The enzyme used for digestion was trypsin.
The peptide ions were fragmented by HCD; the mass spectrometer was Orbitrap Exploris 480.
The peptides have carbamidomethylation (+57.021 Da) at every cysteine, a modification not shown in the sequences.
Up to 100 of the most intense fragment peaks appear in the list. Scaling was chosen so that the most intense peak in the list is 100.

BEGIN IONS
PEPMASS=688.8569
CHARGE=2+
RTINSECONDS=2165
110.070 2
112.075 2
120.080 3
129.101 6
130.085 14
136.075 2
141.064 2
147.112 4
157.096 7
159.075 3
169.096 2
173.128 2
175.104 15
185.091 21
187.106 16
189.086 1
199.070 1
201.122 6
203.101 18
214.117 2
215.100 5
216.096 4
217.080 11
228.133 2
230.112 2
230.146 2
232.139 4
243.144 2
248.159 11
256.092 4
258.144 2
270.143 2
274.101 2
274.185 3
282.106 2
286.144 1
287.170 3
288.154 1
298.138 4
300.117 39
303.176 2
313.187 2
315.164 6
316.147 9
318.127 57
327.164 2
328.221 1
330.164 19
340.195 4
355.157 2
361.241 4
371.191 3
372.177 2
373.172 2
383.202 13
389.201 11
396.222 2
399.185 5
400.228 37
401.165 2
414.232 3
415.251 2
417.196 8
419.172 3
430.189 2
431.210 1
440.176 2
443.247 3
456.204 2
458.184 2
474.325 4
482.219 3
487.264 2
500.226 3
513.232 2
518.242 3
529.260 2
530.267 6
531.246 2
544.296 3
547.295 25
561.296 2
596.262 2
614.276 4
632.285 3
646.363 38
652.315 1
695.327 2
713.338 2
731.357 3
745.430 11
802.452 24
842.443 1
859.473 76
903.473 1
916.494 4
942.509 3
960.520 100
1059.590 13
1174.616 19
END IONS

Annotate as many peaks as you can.
960.520 is y10, 859.473 is y9, 318.127 is b3, 300.117 is b3-H2O, 646.363 is y6, 400.228 is y4, 547.295 is y5, 802.452 is y8, 185.091 is b2-H2O, 1174.616 is y12, 203.101 is b2, 187.106 is int. DV-CO, 175.104 is a2, 383.202 is y4-NH3, 1059.590 is y11, 389.201 is a4, 217.080 is int. TD, 745.430 is y7, 316.147 is int. TDV, 417.196 is b4, 157.096 is int. GV, 129.101 is int. GV-CO, 530.267 is y5-NH3, 201.122 is int. VT, 315.164 is int. VTGG, 399.185 is b4-H2O, 215.100 is int. DV, 298.138 is int. TDV-H2O, 232.139 is y2, 614.276 is b7-H2O, 216.096 is int. TGG, 518.242 is b5, 632.285 is b7, 159.075 is int. TG, 120.080 is immonium F, 731.357 is b8, 942.509 is y10-H2O, 173.128 is int. VT-CO, 373.172 is int. DVTG, 303.176 is y3, 713.338 is b8-H2O, 169.096 is int. PA, 313.187 is int. GGVV, 214.117 is int. GGV, 141.064 is int. TG-H2O, 258.144 is int. VTG, 189.086 is int. TD-CO, 199.070 is int. TD-H2O, 842.443 is y9-NH3

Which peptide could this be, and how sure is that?
  TTDVTGGVVFPAGR | 99%

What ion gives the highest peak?
The identity of the m/z 960.520 peak is y10: the last 10 residues (TGGVVFPAGR), charge 1+.